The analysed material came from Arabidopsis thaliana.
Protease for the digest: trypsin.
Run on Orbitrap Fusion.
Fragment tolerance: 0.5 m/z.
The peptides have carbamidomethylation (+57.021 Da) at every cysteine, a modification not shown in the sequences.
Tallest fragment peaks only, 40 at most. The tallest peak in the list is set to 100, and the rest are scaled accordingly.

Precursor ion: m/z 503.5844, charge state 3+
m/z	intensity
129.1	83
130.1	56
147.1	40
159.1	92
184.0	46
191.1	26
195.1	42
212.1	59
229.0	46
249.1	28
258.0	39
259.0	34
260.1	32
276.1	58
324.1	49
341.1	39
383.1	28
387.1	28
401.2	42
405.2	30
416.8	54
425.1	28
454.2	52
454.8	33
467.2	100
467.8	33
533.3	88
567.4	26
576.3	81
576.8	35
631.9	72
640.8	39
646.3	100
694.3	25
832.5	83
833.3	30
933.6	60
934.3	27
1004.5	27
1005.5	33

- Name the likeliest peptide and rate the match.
  NNEFATWLKEEK
Certainty: almost certain, 99%

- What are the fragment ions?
  129.1: y1-H2O | 147.1: y1 | 159.1: imm(W) | 212.1: b2-NH3 | 229.0: b2 | 276.1: y2 | 341.1: b3-NH3 | 387.1: y3-H2O | 405.2: y3 | 416.8: y6++ | 467.2: y7++ | 533.3: y4 | 567.4: y9-H2O++ | 576.3: y9++ or b5 | 640.8: y10++ | 646.3: y5 | 832.5: y6 | 833.3: y6 iso1 | 933.6: y7 | 1004.5: y8

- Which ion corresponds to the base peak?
  m/z 646.3 is assigned as y5, that is, the last 5 residues (LKEEK), charge 1+.

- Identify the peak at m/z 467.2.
  m/z 467.2 = y7++; the last 7 residues (TWLKEEK), charge 2+.